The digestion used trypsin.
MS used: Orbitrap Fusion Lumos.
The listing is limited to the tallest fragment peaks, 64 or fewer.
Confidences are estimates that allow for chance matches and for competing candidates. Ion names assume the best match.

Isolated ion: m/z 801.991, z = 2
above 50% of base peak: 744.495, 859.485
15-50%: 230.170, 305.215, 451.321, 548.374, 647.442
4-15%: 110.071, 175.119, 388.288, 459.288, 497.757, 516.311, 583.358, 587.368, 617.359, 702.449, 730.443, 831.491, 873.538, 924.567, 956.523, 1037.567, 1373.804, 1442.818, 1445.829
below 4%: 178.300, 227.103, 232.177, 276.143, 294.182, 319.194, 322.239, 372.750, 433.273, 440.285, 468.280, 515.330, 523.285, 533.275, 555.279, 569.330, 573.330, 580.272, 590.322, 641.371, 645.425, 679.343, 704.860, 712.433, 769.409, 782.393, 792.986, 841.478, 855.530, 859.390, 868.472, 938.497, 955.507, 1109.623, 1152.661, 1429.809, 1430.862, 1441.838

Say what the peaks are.
internal EP at 227.103; internal PPV at 294.182; intact tag at 305.215; y1+ at 451.321; b2+ at 459.288; b3+ at 516.311; b4+ at 617.359; y3+ at 647.442; a5+ at 702.449; b5-H2O+ at 712.433; b5+ at 730.443; y4+ at 744.495; precursor-H2O++ at 792.986; a6+ at 831.491; b6-H2O+ at 841.478; y5-H2O+ at 855.530; b6+ at 859.485; y5+ at 873.538; b9+ at 1152.661

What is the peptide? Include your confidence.
- (+304.21)-PGGTLEPPVK(+304.21) (prob. 99%)

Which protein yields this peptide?
Deaminated glutathione amidase (Nit1, Q8VDK1), residues 179 to 188.

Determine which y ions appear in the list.
y1, y3, y4 and y5.